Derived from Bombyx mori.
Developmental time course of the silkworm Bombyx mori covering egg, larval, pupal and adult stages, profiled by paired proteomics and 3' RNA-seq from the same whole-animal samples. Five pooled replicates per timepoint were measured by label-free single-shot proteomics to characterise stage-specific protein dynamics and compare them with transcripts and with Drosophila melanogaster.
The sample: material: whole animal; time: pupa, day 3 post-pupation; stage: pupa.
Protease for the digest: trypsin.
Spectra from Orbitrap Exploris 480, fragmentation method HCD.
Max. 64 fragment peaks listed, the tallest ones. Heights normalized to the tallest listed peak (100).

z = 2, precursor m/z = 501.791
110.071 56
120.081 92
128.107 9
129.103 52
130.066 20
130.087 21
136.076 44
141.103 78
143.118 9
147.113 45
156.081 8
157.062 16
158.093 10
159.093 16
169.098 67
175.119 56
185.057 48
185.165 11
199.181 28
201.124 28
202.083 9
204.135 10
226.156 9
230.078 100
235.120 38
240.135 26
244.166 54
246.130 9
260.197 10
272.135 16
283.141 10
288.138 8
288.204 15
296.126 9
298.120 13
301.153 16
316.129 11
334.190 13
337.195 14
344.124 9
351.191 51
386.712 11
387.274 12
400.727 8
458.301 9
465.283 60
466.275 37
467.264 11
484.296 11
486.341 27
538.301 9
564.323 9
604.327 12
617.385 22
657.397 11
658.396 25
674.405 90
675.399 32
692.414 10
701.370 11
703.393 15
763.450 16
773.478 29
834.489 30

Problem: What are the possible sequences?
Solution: APAANLPHVL
Assignment confidence: very high, 99%

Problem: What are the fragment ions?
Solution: 110.07: H immonium, 141.10: a_2, 169.10: b_2, 240.14: b_3, 334.19: internal PHV, 386.71: b_8 2+, 465.28: y_4, 466.28: y_9 2+, 467.26: internal PAANL, 538.30: b_6, 692.41: y_6, 763.45: y_7, 834.49: y_8

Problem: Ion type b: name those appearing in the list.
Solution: b2, b3, b6 and b8.

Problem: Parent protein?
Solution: Elongation factor 1-beta' (P29522), residues 44 to 53.

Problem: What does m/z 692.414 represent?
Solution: That peak, m/z 692.414, is y_6: the last 6 residues (NLPHVL), charge 1+.

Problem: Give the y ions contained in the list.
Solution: y4, y6, y7, y8 and y9.